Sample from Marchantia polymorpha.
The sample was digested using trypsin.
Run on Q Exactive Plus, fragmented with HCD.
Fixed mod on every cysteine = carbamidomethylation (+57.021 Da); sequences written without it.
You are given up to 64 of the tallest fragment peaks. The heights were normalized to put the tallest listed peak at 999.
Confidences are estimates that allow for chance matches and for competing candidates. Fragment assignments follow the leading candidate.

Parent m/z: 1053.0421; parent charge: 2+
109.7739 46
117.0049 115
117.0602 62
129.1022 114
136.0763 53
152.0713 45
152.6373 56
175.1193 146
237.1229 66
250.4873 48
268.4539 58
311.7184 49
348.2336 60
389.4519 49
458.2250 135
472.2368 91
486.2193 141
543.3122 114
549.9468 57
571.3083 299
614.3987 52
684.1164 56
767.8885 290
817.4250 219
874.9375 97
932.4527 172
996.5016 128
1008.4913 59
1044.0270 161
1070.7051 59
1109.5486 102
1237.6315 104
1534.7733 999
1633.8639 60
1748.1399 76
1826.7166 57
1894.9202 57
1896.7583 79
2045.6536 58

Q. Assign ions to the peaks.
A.
  175.1193 y1
  1008.4913 y8
  1109.5486 y9
  1237.6315 y10
  1534.7733 y13
  767.8885 y13++
  1633.8639 y14
  817.4250 y14++
  874.9375 y15++
  932.4527 y16++
  996.5016 y17++
  472.2368 b4
  571.3083 b5
  543.3122 a5
  1044.0270 prec-H2O++
  458.2250 internal KDDV
  136.0763 immonium Y

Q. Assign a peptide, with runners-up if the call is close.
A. IKDDVPAEKTEEVYEALR, probability 99%

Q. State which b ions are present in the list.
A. b4 and b5.

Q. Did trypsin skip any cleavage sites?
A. missed=2; after K2 and K9.

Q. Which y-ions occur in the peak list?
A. y1, y8, y9, y10, y13, y14, y15, y16 and y17.

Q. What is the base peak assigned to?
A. Assignment for m/z 1534.7733: y13, i.e. the last 13 residues (PAEKTEEVYEALR), charge 1+.